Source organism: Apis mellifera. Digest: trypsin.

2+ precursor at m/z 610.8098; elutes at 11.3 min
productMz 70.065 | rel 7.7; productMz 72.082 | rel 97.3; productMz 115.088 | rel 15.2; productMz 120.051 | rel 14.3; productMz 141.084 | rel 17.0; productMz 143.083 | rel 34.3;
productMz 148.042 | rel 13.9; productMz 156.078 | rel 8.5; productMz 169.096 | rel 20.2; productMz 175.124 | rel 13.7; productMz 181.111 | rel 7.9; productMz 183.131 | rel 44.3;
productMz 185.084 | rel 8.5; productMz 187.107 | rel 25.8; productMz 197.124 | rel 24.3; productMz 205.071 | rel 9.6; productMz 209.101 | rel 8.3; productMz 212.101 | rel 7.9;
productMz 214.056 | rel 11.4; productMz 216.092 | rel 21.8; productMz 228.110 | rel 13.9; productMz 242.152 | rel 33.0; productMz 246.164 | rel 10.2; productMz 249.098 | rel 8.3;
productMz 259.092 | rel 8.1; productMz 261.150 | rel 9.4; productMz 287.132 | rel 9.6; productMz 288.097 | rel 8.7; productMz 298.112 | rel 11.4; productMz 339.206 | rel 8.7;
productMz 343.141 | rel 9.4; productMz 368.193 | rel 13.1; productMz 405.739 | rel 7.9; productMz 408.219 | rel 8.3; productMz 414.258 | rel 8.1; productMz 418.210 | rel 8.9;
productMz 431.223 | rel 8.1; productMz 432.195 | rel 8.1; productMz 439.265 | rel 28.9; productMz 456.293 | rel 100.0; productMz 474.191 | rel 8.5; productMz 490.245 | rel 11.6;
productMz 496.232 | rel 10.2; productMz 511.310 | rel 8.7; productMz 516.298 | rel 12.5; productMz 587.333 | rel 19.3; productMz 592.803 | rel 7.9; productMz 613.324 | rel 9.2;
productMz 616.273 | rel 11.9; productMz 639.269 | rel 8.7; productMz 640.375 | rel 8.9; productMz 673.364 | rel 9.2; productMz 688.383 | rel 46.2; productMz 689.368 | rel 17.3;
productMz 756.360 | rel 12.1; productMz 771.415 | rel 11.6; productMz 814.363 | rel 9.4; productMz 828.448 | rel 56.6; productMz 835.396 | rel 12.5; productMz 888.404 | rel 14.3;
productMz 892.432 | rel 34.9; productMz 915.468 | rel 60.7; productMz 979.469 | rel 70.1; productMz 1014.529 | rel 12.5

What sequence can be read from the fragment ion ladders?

Precursor neutral mass is 1219.605 Da (m/z 610.8098, charge state 2+).

y series, C-terminal residue first, counted from water plus a proton (19.018):
y1 175.124: +156.106 = R
y2 246.164: +71.040 = A
y4 456.293: +210.129 = a gap, perhaps L/I + P
y5 587.333: +131.040 = M
y6 688.383: +101.050 = T
y8 892.432: +204.049 = a gap, perhaps C + T, or G + M(+15.99)
y9 979.469: +87.037 = S
From: last y ion; to: whole peptide (MH+); difference: 241.14 = a gap, perhaps L/I + Q

b series, read from the N-terminus, starting from a proton (1.007):
b2 143.083: +142.076 = perhaps A + A
b3 242.152: +99.069 = V

Together the steps give [142.076 Da]VS[204.049 Da]TM[210.129 Da]AR, with each open stretch written as its mass.

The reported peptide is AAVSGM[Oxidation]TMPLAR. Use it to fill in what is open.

The gap of 142.076 is AA, calculated 142.074.
The gap of 204.049 is GM[Oxidation], calculated 204.057.
The gap of 210.129 is PL, calculated 210.137.
Calculated mass 1219.605 Da; observed 1219.605 Da.

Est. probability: 0.99
Interpreted peaks:
70.065,P immonium
72.082,V immonium
115.088,a2
143.083,b2
169.096,int(VS-H2O)
175.124,y1
187.107,int(VS)
242.152,b3
246.164,y2
368.193,b5-H2O
418.210,y7(2+)
439.265,y4-NH3
456.293,y4
490.245,y9(2+)
587.333,y5
616.273,b7-H2O
688.383,y6
771.415,y7-CH4SO
828.448,y8-CH4SO
835.396,y7
892.432,y8
915.468,y9-CH4SO
979.469,y9
1014.529,y10-CH4SO